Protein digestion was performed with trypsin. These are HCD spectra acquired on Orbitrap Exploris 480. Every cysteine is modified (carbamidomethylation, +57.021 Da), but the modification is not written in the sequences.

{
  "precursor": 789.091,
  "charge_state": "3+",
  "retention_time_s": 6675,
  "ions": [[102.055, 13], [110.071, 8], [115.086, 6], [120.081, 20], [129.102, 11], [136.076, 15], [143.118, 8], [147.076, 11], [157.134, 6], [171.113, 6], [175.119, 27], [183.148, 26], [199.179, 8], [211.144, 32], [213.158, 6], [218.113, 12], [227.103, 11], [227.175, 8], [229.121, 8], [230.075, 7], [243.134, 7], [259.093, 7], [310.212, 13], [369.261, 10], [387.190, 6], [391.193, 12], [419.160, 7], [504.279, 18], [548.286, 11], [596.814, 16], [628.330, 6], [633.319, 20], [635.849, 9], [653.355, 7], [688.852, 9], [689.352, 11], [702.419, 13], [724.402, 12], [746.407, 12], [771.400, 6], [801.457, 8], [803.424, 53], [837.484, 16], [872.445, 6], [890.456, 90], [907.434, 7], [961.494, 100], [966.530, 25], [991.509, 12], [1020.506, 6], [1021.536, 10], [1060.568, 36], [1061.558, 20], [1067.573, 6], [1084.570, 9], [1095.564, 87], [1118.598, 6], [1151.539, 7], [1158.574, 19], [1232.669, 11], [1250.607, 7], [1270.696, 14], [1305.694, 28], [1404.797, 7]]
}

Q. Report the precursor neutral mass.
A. Evaluating 3 × (m/z − 1.00728) gives 2364.251 Da.

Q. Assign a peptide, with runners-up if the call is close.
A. {"LVRPEELEEPLVASGLEITDR": "99%"}

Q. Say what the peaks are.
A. [(961.494, "y9"), (890.456, "y8"), (1095.564, "b9"), (803.424, "y7"), (1060.568, "y10"), (211.144, "internal PL"), (1305.694, "b11"), (175.119, "y1"), (183.148, "internal PL-CO"), (966.530, "b8"), (633.319, "y5"), (504.279, "y4"), (837.484, "b7"), (596.814, "b10²⁺"), (1270.696, "y12"), (102.055, "imm(E)"), (310.212, "internal PLV"), (724.402, "b6"), (391.193, "y3"), (746.407, "y6"), (548.286, "b9²⁺"), (227.103, "internal PE"), (369.261, "b3"), (635.849, "y12²⁺"), (143.118, "internal VA-CO"), (653.355, "b11²⁺"), (243.134, "internal EL"), (259.093, "internal EE"), (171.113, "internal VA"), (387.190, "internal SGLE"), (872.445, "y8-H2O"), (1067.573, "a9"), (213.158, "b2")]

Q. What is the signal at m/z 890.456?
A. The ion y8 gives the peak at m/z 890.456; it corresponds to the last 8 residues (SGLEITDR), charge 1+.

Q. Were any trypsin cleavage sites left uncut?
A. Zero missed sites.